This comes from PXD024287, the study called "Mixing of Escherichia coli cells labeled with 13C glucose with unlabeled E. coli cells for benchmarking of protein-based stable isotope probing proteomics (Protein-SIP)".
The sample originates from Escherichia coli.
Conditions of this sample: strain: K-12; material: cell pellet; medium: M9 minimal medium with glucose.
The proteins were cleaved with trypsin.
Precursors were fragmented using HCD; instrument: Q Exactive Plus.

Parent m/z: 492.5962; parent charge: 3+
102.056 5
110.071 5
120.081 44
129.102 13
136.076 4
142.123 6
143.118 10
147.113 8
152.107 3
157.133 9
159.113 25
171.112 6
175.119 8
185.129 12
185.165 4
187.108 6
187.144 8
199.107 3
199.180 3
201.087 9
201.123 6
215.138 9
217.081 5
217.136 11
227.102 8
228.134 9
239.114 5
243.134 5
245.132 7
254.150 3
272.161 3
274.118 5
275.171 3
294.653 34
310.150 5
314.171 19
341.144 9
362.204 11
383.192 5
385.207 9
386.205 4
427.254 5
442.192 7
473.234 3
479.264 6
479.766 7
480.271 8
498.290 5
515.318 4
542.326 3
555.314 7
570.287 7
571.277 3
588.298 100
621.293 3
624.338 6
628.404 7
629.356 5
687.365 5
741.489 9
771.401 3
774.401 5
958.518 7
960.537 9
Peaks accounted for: 102.056 imm E; 120.081 imm F; 129.102 y1-H2O; 147.113 y1; 157.133 a2; 159.113 SV-CO internal; 185.129 b2; 187.108 SV internal; 199.107 PE-CO internal; 201.087 AE internal; 215.138 EL-CO internal; 227.102 PE internal; 243.134 EL internal; 294.653 y5(2+); 314.171 b3; 341.144 PEN internal; 362.204 y3; 385.207 AELA internal; 427.254 b4; 442.192 PENT internal; 473.234 y4-H2O; 498.290 b5; 555.314 b6; 570.287 y5-H2O; 571.277 y5-NH3; 588.298 y5; 687.365 y6; 771.401 b8-H2O; 774.401 y7
Call: IAELAGFSVPENTK
How sure: 0.99
Close rivals: none close
Elemental formula: C66H106N16O22; Precursor error: +0.0 ppm; Intensity explained: 66%; Organism: Escherichia coli